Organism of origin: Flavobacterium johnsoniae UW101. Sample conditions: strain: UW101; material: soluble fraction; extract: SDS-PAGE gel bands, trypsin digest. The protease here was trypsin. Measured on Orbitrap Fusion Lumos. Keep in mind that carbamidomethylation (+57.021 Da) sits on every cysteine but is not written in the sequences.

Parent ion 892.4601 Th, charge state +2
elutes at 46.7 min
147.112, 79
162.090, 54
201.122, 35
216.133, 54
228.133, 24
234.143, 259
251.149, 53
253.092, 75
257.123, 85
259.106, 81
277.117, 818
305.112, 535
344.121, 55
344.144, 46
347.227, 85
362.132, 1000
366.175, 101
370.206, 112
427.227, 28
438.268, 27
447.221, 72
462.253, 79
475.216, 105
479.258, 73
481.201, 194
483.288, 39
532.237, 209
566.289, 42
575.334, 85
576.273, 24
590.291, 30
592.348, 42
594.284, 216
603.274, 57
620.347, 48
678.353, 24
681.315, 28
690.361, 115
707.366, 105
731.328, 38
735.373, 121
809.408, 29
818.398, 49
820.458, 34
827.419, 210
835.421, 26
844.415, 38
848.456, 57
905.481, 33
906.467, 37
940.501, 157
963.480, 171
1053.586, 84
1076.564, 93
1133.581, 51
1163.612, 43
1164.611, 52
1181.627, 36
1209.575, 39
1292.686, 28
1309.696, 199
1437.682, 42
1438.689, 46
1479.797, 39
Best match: [Delta:H(2)C(2)]-DYGIGAQILHDIDISK
Certainty: fairly high
Other candidates: -
PTMs: an acetaldehyde adduct on the N-terminus; Calculated monoisotopic mass: 1782.9152 Da; Precursor error: -5.4 ppm; Explained intensity: 78%; Cleavages seen: 14 of 15; Source protein: 3,4-dihydroxy-2-butanone 4-phosphate synthase (ribB, A5FI32); Location: 333-348
Fragment matches: 147.112 y1; 201.122 IS internal; 216.133 y2-H2O; 228.133 GIG internal; 234.143 y2; 251.149 LH internal; 253.092 HD internal; 257.123 GAQ internal; 277.117 a2; 305.112 b2; 344.121 b3-H2O; 344.144 DID internal; 347.227 y3; 362.132 b3; 366.175 LHD internal; 370.206 IGAQ internal; 447.221 a4; 462.253 y4; 475.216 b4; 479.258 ILHD internal; 481.201 HDID internal; 532.237 b5; 575.334 y5; 603.274 b6; 690.361 y6; 731.328 b7; 809.408 y7-H2O; 827.419 y7; 844.415 b8; 940.501 y8; 1053.586 y9; 1164.611 y10-NH3; 1209.575 b11; 1292.686 y12-NH3; 1309.696 y12; 1437.682 b13; 1438.689 b13 iso1; 1479.797 y14